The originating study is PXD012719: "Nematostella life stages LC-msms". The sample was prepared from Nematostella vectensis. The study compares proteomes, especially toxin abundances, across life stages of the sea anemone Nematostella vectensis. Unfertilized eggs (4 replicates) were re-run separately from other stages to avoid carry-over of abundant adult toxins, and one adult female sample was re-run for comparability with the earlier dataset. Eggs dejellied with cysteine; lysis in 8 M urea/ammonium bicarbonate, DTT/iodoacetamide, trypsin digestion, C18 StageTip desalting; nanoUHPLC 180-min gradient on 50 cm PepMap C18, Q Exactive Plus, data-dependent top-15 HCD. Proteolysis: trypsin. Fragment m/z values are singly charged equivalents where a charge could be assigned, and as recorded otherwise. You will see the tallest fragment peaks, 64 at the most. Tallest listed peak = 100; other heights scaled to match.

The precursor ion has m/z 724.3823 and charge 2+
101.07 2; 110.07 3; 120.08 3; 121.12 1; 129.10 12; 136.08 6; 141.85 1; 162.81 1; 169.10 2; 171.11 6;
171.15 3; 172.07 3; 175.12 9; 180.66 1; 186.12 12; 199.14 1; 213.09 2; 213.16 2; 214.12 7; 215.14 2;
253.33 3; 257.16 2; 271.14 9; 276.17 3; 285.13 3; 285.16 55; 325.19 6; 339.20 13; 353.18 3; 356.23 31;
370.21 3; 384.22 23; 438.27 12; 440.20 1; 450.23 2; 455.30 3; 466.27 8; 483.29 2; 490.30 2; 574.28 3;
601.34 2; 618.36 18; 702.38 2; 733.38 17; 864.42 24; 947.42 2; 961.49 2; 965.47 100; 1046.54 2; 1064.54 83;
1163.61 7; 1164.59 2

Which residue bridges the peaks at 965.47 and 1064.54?
The two peaks differ by 99.07; this matches valine (V), residue mass 99.07.

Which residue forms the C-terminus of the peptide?
The residue is arginine (R).

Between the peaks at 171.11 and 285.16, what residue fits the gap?
The gap amounts to 114.05; the matching residue is asparagine (N) at residue mass 114.04.

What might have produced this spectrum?
LGNVVTMDQTITR [99%]

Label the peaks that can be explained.
Q immonium at 101.07, b2 at 171.11, int(VV-CO) at 171.15, int(GN) at 172.07, y1 at 175.12, int(NV-CO) at 186.12, int(VV) at 199.14, int(NV) at 214.12, int(TI) at 215.14, a3 at 257.16, int(GNV) at 271.14, y2 at 276.17, b3 at 285.16, a4 at 356.23, int(GNVV) at 370.21, b4 at 384.22, a5 at 455.30, b5-NH3 at 466.27, b5 at 483.29, y4 at 490.30, y5 at 618.36, y6 at 733.38, y7 at 864.42, y8 at 965.47, y9 at 1064.54, y10 at 1163.61

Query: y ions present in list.
y1, y2, y4, y5, y6, y7, y8, y9 and y10.